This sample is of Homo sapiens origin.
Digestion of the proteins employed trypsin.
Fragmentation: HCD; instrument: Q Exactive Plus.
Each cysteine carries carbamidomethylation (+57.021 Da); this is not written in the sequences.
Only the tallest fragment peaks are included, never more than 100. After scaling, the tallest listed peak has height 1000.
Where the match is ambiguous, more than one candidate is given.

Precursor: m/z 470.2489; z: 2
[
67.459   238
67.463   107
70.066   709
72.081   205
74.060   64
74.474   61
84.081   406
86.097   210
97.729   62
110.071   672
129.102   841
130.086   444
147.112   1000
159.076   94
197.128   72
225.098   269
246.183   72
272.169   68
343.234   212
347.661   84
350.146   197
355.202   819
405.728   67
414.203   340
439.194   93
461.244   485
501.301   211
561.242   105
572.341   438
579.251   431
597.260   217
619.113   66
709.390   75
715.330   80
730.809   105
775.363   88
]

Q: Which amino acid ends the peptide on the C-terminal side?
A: K = lysine.

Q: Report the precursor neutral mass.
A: From (m/z − 1.00728) × 2 we get 938.483 Da.

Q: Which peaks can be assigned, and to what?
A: 147.11 [y1] | 246.18 [y2] | 343.23 [y3] | 501.30 [y5] | 572.34 [y6] | 709.39 [y7] | 355.20 [y7(2+)] | 405.73 [y8(2+)] | 439.19 [b4] | 597.26 [b6] | 347.66 [b7(2+)] | 129.10 [y1-H2O] | 130.09 [y1-NH3] | 350.15 [b3-H2O] | 579.25 [b6-H2O] | 775.36 [b8-H2O] | 461.24 [parent-H2O(2+)] | 159.08 [int. AS] | 197.13 [int. PV] | 70.07 [imm(P)] | 72.08 [imm(V)] | 74.06 [imm(T)] | 84.08 [imm(K-NH3)] | 110.07 [imm(H)]

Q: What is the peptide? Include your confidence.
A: ETHASAPVK
Est. probability: 0.99

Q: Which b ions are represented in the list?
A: b4, b6 and b7.